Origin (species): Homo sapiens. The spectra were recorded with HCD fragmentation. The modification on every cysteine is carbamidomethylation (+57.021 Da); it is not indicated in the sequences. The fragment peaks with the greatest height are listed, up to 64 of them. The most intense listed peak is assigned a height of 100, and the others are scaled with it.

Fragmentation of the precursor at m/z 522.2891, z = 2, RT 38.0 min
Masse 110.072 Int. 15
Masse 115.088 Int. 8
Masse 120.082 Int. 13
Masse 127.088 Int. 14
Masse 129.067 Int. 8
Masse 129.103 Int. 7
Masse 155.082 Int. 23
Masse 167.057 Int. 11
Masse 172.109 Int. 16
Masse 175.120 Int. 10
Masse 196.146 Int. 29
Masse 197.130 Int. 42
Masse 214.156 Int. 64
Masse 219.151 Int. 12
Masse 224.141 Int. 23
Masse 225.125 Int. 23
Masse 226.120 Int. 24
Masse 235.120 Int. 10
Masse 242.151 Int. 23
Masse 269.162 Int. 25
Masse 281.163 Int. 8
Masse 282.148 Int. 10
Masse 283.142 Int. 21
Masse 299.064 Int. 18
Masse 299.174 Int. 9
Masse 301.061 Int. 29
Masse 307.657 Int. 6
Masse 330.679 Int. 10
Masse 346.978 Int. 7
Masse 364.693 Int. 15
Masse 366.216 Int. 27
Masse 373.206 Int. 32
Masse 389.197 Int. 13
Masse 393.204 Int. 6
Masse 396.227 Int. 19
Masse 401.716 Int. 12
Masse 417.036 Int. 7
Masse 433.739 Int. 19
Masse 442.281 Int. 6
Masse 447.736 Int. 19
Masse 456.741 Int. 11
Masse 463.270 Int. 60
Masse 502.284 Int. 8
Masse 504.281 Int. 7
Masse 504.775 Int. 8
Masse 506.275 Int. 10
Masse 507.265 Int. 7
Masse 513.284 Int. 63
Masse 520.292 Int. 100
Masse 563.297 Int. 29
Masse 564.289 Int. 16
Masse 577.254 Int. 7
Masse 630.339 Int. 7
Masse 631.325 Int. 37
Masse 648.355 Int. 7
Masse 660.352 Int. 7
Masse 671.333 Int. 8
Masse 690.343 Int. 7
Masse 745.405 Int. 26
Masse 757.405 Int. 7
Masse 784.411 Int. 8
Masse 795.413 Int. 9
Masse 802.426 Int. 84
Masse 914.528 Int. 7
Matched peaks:
110.072 imm(H)
127.088 internal-GP-CO
155.082 internal-GP
214.156 a_2
224.141 b_2-H2O
225.125 b_2-NH3
226.120 internal-PQ
235.120 internal-PH
242.151 b_2
269.162 y_2
281.163 b_3-H2O
282.148 b_3-NH3
283.142 internal-GPQ
299.174 b_3
364.693 y_7-NH3++
366.216 y_3
373.206 y_7++
389.197 internal-GPPH
393.204 y_8-NH3++
396.227 b_4
401.716 y_8++
447.736 b_9-H2O++
456.741 b_9++
463.270 y_4
506.275 b_5-H2O
513.284 prec-H2O++
520.292 y_5
563.297 b_6-H2O
631.325 y_6-NH3
648.355 y_6
660.352 b_7-H2O
745.405 y_7
757.405 b_8-H2O
802.426 y_8
Possible peptides:
- QLGPQGPPHL - very high
Elemental formula: C47H74N14O13; Monoisotopic mass: 1042.5560 Da; Error: +7.3 ppm; Explained intensity: 71%; Species: Homo sapiens; Residues whose order the peaks leave open: Q1-L2